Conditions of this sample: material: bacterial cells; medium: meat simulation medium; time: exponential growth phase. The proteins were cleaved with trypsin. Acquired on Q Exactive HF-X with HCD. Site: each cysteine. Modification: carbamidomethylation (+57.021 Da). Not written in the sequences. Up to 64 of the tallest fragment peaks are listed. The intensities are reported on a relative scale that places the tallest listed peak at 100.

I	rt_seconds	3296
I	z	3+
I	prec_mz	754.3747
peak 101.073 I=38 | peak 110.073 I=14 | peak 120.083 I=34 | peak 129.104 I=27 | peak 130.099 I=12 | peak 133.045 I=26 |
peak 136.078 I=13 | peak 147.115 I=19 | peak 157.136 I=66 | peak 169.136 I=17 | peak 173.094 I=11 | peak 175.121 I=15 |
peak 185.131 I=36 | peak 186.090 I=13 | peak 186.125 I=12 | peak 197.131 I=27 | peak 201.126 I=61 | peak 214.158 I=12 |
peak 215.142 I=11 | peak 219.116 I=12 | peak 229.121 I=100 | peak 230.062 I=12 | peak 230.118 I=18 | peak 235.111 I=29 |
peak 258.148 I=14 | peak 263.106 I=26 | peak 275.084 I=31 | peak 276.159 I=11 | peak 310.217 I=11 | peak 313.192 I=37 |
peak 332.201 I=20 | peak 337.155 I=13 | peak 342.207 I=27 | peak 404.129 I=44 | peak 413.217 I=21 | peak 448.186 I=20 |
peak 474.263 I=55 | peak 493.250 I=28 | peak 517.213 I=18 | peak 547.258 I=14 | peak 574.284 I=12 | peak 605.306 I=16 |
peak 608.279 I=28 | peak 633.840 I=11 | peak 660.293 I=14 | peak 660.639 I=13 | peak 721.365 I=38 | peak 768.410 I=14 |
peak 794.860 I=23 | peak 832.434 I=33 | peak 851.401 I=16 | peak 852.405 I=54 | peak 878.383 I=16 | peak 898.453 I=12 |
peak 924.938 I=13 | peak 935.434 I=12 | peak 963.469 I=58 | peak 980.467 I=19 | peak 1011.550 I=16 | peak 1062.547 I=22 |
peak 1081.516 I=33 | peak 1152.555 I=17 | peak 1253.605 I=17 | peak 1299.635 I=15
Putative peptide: VELAFLCESSDELNQLHEK - 99%
PTMs: only the fixed ones; Formula: C97H153N25O35S; Calculated mass: 2260.0682 Da; Error: +15.1 ppm; Intensity explained: 34%; Cleavages seen: 11 of 18; Precursor neutral mass: 2260.102 Da; Order not shown by the fragments: C7-E8, S9-L13, N14-L16
Fragment annotation:
* 101.073 = Q immonium
* 110.073 = H immonium
* 120.083 = F immonium
* 129.104 = y1-H2O+
* 133.045 = C(cam) immonium
* 147.115 = y1+
* 201.126 = a2+
* 229.121 = b2+
* 258.148 = y2-H2O+
* 276.159 = y2+
* 332.201 = internal-LAF
* 342.207 = b3+
* 413.217 = y3+
* 768.410 = y6+
* 794.860 = y13++
* 851.401 = y14++
* 924.938 = y15++
* 1081.516 = y18++
* 1299.635 = y11+
Further peaks fit a co-eluting peptide: DFGQVMGAVMPETK (2+), giving b2+ 263.106, b4+ 448.186, y4+ 474.263, b5+ 547.258, y5+ 605.306, y8+ 832.434, y10+ 1062.547